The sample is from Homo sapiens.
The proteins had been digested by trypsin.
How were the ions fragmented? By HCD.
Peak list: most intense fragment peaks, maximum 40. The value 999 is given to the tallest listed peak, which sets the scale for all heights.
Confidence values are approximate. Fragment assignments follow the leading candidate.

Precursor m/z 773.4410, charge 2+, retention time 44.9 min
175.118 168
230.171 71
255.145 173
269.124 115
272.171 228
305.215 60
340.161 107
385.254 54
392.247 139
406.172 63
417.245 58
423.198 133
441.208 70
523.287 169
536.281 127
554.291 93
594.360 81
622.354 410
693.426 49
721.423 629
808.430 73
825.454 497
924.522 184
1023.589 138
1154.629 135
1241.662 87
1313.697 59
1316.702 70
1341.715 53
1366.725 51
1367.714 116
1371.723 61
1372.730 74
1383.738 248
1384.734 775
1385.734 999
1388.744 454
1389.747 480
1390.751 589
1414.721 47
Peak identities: b4+ (721.42); y8+ (825.45); b3+ (622.35); y2+ (272.17); y9+ (924.52); y2-NH3+ (255.15); b2+ (523.29); y1+ (175.12); b1+ (392.25); y10+ (1023.59); y11+ (1154.63); internal-PGN (269.12); internal-PGNA (340.16); internal-PGNATI (554.29); a3+ (594.36); y8-NH3+ (808.43); internal-PGNAT (441.21); intact tag (305.22); y3+ (385.25); a4+ (693.43)
Peptide: [+304.2071]-SMVVPGNATIPR
Match probability: 0.99
Runners-up: nothing close
Modified residues: a TMTpro tag on the N-terminus | Elemental formula: C61[13C]7H117N17[15N]2O19S | Theoretical neutral mass: 1544.8669 Da | Precursor mass error: +0.3 ppm | Backbone bonds with an ion: 7 of 11 | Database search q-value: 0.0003 | Taxon: Homo sapiens | Neutral mass: 1544.867 Da | Order not fixed by the main ion series: P5-T9